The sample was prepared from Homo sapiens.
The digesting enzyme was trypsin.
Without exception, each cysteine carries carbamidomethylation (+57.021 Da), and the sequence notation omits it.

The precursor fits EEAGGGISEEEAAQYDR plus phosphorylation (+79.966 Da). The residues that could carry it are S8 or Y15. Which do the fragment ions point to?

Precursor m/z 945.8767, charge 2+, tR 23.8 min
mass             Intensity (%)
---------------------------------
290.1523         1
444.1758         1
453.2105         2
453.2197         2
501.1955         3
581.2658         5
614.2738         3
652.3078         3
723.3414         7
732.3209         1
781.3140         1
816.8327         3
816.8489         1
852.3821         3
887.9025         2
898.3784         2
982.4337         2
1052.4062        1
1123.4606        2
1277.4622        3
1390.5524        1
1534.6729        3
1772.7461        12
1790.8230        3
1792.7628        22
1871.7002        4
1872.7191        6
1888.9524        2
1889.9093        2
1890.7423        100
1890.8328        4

Modification site S8, peptide EEAGGGIS[Phospho]EEEAAQYDR. y4 at 581.2658, y5 at 652.3078 and y6 at 723.3414: consistent with S8, not with Y15.

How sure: 0.99
Annotation:
y3: 453.2105
y4: 581.2658
y5: 652.3078
y6: 723.3414
y7: 852.3821
y10: 1277.4622
y11: 1390.5524
y14^2: 781.3140
y15^2: 816.8327
b5: 444.1758
b6: 501.1955
b7: 614.2738
y14-H3PO4^2: 732.3209
y15-H3PO4: 1534.6729
parent: 1890.7423